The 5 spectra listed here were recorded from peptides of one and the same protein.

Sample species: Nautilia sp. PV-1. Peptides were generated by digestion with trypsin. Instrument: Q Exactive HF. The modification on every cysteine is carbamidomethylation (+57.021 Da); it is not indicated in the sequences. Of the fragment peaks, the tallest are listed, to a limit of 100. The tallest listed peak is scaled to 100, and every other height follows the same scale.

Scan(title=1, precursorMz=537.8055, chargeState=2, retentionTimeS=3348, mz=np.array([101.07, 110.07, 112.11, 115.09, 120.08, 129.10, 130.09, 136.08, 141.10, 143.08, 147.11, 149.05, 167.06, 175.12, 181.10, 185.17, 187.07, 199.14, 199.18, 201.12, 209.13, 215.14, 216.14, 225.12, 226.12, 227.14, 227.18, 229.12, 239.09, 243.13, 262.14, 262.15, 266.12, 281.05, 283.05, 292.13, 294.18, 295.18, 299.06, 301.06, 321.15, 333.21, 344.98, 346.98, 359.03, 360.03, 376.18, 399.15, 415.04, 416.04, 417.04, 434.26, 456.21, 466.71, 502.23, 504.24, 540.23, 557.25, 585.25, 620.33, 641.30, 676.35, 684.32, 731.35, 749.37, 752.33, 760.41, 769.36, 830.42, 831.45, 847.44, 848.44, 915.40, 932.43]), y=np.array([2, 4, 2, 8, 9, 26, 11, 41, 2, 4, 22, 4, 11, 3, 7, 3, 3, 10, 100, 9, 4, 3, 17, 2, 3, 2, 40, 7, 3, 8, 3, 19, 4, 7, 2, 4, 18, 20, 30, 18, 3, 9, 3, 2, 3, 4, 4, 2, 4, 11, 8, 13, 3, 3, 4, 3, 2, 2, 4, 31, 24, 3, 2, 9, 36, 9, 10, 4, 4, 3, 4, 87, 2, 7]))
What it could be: {"LIVEGETSVK": "almost certain"}
Fragment matches: {"y1-18": 129.10, "y1-17": 130.09, "y1": 147.11, "int(EG)": 187.07, "a2": 199.18, "int(VE-28)": 201.12, "b2": 227.18, "int(VE)": 229.12, "y3": 333.21, "y4": 434.26, "y6": 620.33, "y7-18": 731.35, "y7": 749.37, "y8-18": 830.42, "y8": 848.44}

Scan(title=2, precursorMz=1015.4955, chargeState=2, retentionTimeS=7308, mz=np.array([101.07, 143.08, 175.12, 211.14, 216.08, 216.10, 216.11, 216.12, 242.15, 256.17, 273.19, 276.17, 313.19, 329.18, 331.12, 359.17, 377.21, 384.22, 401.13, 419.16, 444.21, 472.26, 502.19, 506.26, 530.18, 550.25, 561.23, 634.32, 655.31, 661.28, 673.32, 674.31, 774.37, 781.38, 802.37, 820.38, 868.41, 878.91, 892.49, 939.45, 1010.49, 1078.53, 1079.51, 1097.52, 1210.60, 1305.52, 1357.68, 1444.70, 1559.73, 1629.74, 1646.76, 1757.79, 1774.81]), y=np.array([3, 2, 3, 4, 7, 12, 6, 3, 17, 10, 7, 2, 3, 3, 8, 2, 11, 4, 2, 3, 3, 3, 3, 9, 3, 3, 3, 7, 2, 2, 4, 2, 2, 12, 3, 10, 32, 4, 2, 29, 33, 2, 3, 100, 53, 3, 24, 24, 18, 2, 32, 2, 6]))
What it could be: {"AAIQSDSFISAASFQETTR": "almost certain"}
Fragment matches: {"immonium Q": 101.07, "b2": 143.08, "y1": 175.12, "int(QS)": 216.10, "int(IQ)": 242.15, "b3": 256.17, "y2": 276.17, "int(AIQ)": 313.19, "int(IQS)": 329.18, "int(QSD)": 331.12, "y3": 377.21, "b4": 384.22, "int(IQSD)": 444.21, "y4": 506.26, "y5": 634.32, "b7-18": 655.31, "b7": 673.32, "y6": 781.38, "b8-18": 802.37, "b8": 820.38, "y7": 868.41, "y16-18^2": 878.91, "y8": 939.45, "y9": 1010.49, "y10-18": 1079.51, "y10": 1097.52, "y11": 1210.60, "y12": 1357.68, "y13": 1444.70, "y14": 1559.73, "y15-17": 1629.74, "y15": 1646.76, "y16-17": 1757.79, "y16": 1774.81}

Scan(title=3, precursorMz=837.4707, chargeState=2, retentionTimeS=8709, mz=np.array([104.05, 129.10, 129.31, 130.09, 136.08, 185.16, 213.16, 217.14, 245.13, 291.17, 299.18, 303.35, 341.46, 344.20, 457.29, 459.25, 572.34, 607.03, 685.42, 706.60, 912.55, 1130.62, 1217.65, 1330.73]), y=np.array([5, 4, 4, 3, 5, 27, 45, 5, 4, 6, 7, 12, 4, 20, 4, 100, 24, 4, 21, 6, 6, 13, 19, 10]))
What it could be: {"VLMLSSMNILLPASGK": "almost certain"}
Fragment matches: {"immonium M": 104.05, "y1-18": 129.10, "y1-17": 130.09, "a2": 185.16, "b2": 213.16, "int(LM-28)": 217.14, "int(LM)": 245.13, "y3": 291.17, "b3": 344.20, "b4": 457.29, "y5": 459.25, "y6": 572.34, "y7": 685.42, "y9": 912.55, "y11": 1130.62, "y12": 1217.65, "y13": 1330.73}

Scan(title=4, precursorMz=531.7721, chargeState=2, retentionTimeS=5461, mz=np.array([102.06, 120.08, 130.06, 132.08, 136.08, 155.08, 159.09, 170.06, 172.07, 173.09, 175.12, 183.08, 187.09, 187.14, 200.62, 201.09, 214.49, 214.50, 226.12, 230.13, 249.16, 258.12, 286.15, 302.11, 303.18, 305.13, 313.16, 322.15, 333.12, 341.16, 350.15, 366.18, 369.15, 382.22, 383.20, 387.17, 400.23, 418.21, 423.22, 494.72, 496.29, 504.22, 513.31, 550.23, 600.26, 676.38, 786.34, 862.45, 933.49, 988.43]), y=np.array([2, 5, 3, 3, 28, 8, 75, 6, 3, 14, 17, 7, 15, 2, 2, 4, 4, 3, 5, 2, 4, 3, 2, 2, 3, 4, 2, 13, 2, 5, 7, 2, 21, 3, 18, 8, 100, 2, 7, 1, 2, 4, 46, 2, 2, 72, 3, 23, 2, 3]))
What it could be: {"EAWYIPQR": "almost certain"}
Fragment matches: {"a1": 102.06, "immonium Y": 136.08, "immonium W": 159.09, "a2": 173.09, "y1": 175.12, "b2-18": 183.08, "b2": 201.09, "int(PQ)": 226.12, "int(AW-28)": 230.13, "int(AW)": 258.12, "y2-17": 286.15, "y2": 303.18, "int(WY-28)": 322.15, "int(WY)": 350.15, "b3-18": 369.15, "y3-18": 382.22, "y3-17": 383.20, "b3": 387.17, "y3": 400.23, "y6-17^2": 423.22, "y4-17": 496.29, "y4": 513.31, "b4": 550.23, "y5": 676.38, "y6": 862.45, "y7": 933.49}

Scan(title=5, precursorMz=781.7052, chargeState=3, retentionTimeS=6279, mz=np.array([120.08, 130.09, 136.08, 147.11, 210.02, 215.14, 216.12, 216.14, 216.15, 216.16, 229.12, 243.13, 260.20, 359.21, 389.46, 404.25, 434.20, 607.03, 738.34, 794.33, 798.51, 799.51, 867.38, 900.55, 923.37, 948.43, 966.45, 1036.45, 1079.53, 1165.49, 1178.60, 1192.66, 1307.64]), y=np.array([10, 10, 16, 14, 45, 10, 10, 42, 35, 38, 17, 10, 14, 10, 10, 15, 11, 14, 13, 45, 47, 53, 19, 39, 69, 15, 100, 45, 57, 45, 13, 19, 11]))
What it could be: {"IETQHEEVLVEIECDDGTVK": "almost certain"}
Fragment matches: {"y1-17": 130.09, "y1": 147.11, "a2": 215.14, "int(EV)": 229.12, "b2": 243.13, "y4": 404.25, "b7^2": 434.20, "b6": 738.34, "y7": 794.33, "b7": 867.38, "y8": 923.37, "b8-18": 948.43, "b8": 966.45, "y9": 1036.45, "b9": 1079.53, "y10": 1165.49, "b10": 1178.60, "b11": 1307.64}

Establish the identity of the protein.
DNA-directed RNA polymerase subunit beta' (rpoC, B9L7J7, Nautilia profundicola).

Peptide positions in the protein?
VLMLSSMNILLPASGK (486-501), IETQHEEVLVEIECDDGTVK (979-998), EAWYIPQR (1045-1052), LIVEGETSVK (1301-1310), AAIQSDSFISAASFQETTR (1436-1454).

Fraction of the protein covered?
5% (73 of 1500 residues).